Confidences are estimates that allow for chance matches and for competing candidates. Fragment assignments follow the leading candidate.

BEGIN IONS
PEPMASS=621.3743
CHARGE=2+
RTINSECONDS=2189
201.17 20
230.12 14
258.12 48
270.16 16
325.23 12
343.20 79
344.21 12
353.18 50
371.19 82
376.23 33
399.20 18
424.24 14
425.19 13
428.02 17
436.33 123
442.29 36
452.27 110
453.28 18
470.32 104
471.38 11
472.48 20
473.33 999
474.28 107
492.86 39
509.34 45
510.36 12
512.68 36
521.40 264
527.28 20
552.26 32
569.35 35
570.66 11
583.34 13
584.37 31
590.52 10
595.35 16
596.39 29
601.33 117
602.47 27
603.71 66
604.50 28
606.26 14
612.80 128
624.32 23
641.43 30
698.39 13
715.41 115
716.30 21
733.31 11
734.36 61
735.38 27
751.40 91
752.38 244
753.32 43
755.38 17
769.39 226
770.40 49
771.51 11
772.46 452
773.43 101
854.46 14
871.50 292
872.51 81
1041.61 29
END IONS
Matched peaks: y1 +K(+229.16) 376.23 | y2 +P 473.33 | y3 +Q 601.33 | y4 +N 715.41 | y5 +G 772.46 | y6 +V 871.50 | y6++ 436.33 | y7++ +I 492.86 | y8 +G 1041.61 | y8++ 521.40 | b2 +TV 201.17 | b3 +G 258.12 | b4 +I 371.19 | b5 +V 470.32 | b6 +G 527.28 | b7 +N 641.43 | b8 +Q 769.39 | y3-NH3 584.37 | b4-H2O 353.18 | b5-H2O 452.27 | b6-H2O 509.34 | b7-NH3 624.32 | b8-H2O 751.40 | b8-NH3 752.38 | a4 343.20 | a5 442.29 | b5-H2O 13C 453.28 | b5 13C 471.38 | y2 13C 474.28 | b6-H2O 13C 510.36 | y3 13C 602.47 | y4 13C 716.30 | b8-NH3 13C 753.32 | b8 13C 770.40 | y5 13C 773.43 | y6 13C 872.51
Matches: {"TVGIVGNQPK(+229.16)": 0.99}
Chemical formula: C52[13C]4H97N14[15N]O16
Theoretical neutral mass: 1240.7342 Da
Error: -0.1 ppm
Explained intensity: 85%
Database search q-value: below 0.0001
From protein: Propionyl-CoA carboxylase beta chain, mitochondrial (PCCB, P05166)
Location: 351-360
Species: Homo sapiens
Measured neutral mass: 1240.734 Da
Stretches of unproven order: T1-V2

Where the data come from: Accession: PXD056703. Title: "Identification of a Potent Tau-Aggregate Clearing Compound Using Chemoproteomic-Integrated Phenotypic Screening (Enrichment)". The sample was obtained from Homo sapiens. Protease used: trypsin. The spectra come from Orbitrap Fusion Lumos, and fragmentation was by CID. Fragments were measured at unit resolution, so match them within 0.5 m/z.